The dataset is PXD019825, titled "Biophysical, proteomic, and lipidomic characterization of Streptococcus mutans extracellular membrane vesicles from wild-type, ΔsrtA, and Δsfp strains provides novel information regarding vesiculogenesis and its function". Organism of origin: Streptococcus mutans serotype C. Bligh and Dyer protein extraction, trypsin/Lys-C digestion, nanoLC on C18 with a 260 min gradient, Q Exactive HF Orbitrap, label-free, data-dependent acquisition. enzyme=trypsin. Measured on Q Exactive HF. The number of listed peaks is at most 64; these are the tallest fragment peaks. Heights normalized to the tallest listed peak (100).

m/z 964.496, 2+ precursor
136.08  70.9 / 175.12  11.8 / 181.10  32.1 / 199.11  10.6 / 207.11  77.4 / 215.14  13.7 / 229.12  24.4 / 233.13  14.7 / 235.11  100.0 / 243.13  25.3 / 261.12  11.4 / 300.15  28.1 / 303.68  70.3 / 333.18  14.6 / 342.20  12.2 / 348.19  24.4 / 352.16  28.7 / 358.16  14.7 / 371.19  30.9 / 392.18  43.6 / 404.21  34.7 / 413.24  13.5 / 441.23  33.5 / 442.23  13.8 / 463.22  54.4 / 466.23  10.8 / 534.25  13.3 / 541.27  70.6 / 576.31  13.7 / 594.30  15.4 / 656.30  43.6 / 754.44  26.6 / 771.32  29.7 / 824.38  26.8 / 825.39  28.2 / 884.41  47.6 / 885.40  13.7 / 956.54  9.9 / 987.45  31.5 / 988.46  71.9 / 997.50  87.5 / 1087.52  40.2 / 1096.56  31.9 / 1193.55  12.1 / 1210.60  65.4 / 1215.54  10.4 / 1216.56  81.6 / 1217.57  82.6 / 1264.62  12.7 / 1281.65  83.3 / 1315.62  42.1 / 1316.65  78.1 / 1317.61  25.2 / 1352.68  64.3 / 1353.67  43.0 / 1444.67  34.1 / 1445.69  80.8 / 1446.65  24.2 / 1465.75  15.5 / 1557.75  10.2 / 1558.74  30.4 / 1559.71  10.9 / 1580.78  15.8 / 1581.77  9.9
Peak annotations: 333.18 = y3 +GEK | 404.21 = y4 +A | 541.27 = y5 +H | 656.30 = y6 +D | 771.32 = y7 +D | 884.41 = y8 +L | 997.50 = y9 +L | 1096.56 = y10 +V | 1210.60 = y11 +N | 1281.65 = y12 +A | 1352.68 = y13 +A | 1465.75 = y14 +L | 1580.78 = y15 +D | 235.11 = b2 +AY | 348.19 = b3 +L | 463.22 = b4 +D | 576.31 = b5 +L | 1264.62 = y12-NH3 | 207.11 = a2 | 229.12 = int(LD) | 300.15 = int(DLA) | 342.20 = int(LDL) | 371.19 = int(DLAA) | 392.18 = int(YLD) | 413.24 = int(LDLA) | 136.08 = imm(Y)
Match: AYLDLAANVLLDDHAGEK
Probability correct: 99%
Mods: none
Elemental formula: C85H134N22O29
Calculated monoisotopic mass: 1926.9687 Da
Matched intensity: 49%
Cleavages seen: 14 of 17
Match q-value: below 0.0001
Species: Streptococcus mutans
Precursor neutral mass: 1926.977 Da
Order not shown by the fragments: A1-Y2, G16-K18